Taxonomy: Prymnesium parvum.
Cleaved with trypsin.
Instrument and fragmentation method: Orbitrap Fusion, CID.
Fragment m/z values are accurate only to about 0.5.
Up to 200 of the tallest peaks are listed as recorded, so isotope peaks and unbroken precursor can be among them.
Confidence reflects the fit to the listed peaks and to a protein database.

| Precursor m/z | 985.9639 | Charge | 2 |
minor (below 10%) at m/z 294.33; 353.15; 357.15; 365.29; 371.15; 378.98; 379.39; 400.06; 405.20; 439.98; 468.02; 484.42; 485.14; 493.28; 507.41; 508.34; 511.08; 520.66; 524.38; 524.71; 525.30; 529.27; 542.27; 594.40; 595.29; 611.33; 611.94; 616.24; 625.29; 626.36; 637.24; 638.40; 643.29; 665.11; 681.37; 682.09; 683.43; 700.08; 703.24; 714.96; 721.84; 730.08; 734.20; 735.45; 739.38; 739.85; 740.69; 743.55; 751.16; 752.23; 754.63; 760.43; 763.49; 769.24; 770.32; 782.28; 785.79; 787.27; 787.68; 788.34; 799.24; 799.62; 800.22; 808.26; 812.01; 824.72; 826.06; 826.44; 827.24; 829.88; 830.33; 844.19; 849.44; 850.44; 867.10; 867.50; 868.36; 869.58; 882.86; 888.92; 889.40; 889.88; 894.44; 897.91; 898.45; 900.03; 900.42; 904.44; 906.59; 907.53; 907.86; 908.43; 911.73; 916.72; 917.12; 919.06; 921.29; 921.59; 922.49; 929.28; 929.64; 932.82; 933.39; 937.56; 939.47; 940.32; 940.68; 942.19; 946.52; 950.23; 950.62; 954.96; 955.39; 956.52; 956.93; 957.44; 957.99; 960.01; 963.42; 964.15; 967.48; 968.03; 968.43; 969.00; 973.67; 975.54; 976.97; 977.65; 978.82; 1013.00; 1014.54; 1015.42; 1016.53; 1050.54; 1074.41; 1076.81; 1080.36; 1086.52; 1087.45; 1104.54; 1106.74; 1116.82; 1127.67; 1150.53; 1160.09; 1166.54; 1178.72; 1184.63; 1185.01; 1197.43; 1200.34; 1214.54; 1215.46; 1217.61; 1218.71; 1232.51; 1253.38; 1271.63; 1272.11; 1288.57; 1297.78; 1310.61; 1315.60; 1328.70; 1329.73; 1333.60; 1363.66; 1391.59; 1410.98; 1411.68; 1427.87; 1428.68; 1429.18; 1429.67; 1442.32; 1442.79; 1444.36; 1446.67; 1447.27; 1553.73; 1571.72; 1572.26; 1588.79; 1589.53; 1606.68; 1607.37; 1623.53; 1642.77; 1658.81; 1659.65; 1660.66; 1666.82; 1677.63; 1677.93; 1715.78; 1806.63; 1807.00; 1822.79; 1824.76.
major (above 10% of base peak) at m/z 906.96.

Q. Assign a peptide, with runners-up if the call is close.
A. ASPGSENGSGLFQTIC[+57.0215]AFK [99%]

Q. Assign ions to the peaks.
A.
525.30,y4
638.40,y5
739.38,y6
867.50,y7
868.36,y7 iso1
897.91,y17-H2O++
906.96,y17++
939.47,b11-H2O
940.32,b11-H2O iso1
957.44,b11
976.97,prec-H2O++
1014.54,y8
1015.42,y8 iso1
1104.54,b12
1184.63,y10
1271.63,y11
1328.70,y12
1329.73,y12 iso1
1442.79,y13
1446.67,b15
1824.76,b18

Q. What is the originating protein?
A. Phosphoribulokinase, chloroplastic (PRK, Q24LS8), residues 345 to 363; number of other genes with the same peptide: 1.

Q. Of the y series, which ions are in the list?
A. y4, y5, y6, y7, y8, y10, y11, y12, y13 and y17.

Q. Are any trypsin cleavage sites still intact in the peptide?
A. No, none.

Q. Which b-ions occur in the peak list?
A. b11, b12, b15 and b18.